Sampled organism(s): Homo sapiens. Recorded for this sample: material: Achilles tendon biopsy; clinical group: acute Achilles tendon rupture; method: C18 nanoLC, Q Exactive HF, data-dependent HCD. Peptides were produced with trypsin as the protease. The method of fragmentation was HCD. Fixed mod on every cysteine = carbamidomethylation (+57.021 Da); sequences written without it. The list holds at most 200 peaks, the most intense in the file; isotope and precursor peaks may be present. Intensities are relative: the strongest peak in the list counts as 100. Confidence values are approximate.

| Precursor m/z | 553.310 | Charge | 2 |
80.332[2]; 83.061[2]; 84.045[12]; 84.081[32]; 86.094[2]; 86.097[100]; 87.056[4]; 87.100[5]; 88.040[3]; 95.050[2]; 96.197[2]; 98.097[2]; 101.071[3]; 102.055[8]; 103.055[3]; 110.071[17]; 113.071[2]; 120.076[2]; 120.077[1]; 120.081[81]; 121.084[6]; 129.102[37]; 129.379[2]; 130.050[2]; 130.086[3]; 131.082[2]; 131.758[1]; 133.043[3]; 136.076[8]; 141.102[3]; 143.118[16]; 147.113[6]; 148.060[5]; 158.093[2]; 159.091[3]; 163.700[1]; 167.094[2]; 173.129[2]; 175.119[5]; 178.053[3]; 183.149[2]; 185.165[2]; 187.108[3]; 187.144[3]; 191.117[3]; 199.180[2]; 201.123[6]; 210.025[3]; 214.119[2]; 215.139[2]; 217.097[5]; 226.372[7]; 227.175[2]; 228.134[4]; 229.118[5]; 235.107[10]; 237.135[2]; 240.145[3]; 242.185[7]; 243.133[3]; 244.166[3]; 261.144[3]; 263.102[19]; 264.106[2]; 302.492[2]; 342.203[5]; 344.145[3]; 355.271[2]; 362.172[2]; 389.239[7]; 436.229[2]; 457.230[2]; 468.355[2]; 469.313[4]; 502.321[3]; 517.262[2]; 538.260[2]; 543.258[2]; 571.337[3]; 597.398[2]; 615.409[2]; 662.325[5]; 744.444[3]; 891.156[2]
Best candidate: FDVELLKLE
Est. probability: 90%
Competing matches: -
Modified residues: none | Elemental formula: C52H84N10O16 | Calculated monoisotopic mass: 1104.6067 Da | Cleavages seen: 7 of 8
Annotated peaks: 148.060 = y1, 261.144 = y2, 389.239 = y3, 502.321 = y4, 615.409 = y5, 744.444 = y6, 263.102 = b2, 362.172 = b3, 130.050 = y1-18, 243.133 = y2-18, 597.398 = y5-18, 235.107 = a2, 199.180 = internal LL-28, 201.123 = internal VE-28, 227.175 = internal LL, 229.118 = internal VE, 242.185 = internal LK, 342.203 = internal VEL, 344.145 = internal DVE, 355.271 = internal LLK, 457.230 = internal DVEL, 468.355 = internal LLKL, 84.045 = imm(E-18), 84.081 = imm(K-17), 86.097 = imm(L/I), 88.040 = imm(D), 102.055 = imm(E), 120.081 = imm(F), 87.100 = imm(L/I) iso1, 121.084 = imm(F) iso1, 264.106 = b2 iso1